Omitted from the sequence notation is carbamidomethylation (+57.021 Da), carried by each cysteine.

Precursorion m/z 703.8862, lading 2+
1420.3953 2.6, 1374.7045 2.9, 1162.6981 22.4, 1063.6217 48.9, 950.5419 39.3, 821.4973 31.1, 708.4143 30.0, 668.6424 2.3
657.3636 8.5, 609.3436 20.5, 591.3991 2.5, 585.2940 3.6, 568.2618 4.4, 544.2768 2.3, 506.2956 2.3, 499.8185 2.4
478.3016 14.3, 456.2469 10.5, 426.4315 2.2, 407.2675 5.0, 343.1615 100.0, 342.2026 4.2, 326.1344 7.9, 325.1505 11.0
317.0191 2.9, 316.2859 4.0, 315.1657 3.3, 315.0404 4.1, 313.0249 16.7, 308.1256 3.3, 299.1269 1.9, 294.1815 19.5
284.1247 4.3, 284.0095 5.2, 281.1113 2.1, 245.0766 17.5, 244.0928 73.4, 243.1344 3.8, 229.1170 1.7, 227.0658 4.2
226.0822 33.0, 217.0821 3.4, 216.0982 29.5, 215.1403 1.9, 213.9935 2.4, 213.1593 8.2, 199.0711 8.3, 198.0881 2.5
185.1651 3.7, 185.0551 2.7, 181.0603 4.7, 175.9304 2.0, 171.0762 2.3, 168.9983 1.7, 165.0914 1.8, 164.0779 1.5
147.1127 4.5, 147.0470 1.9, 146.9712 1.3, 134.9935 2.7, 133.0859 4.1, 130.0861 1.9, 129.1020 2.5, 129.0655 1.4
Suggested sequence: NEVLEIVMAIFK via the M+1 peak
Certainty: 90%
Modified residues: none | Source protein: Recoverin (RCVRN, P35243) | Protein's organism: Homo sapiens | Observed mass: 1405.758 Da (M+1 peak) | Residues the ladder does not order: N1-E2
Fragment annotation:
m/z 129.1020: y1-H2O
m/z 130.0861: y1-NH3
m/z 147.1127: y1
m/z 185.1651: internal VL-CO
m/z 213.1593: internal VL
m/z 215.1403: internal LE-CO
m/z 216.0982: a2
m/z 226.0822: b2-H2O
m/z 227.0658: b2-NH3
m/z 229.1170: internal EV
m/z 243.1344: internal LE
m/z 244.0928: b2
m/z 294.1815: y2
m/z 315.1657: a3
m/z 325.1505: b3-H2O
m/z 326.1344: b3-NH3
m/z 342.2026: internal EVL
m/z 343.1615: b3
m/z 407.2675: y3
m/z 456.2469: b4
m/z 478.3016: y4
m/z 568.2618: b5-NH3
m/z 585.2940: b5
m/z 609.3436: y5
m/z 708.4143: y6
m/z 821.4973: y7
m/z 950.5419: y8
m/z 1063.6217: y9
m/z 1162.6981: y10

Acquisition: Sample species: Homo sapiens. The proteins were cleaved with trypsin. Method used for fragmentation: HCD.